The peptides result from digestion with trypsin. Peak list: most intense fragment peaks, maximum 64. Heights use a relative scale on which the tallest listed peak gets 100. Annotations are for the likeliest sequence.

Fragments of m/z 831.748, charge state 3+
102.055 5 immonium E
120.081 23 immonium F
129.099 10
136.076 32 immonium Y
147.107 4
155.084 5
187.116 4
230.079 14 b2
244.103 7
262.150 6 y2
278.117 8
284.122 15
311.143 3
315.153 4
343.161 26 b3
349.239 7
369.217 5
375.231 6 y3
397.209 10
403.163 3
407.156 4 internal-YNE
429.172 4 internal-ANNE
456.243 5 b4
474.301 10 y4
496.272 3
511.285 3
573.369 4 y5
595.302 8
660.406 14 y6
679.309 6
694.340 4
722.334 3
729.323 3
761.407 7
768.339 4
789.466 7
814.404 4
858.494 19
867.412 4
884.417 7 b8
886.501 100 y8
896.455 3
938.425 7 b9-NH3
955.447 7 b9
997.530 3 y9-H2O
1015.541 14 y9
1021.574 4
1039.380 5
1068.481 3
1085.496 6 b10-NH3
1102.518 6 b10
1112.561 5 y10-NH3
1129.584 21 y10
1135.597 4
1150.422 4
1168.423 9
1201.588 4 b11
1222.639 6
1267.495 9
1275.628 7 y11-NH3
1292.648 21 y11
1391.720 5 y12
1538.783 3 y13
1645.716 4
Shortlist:
- NDLIANNEAFVYNEPESVVISR: firm, 99%
Explained intensity: 64%
Cleavages seen: 15 of 21
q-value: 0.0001
Measured neutral mass: 2492.222 Da
Order not fixed by the main ion series: N1-D2, A5-E8, P15-E16, S21-R22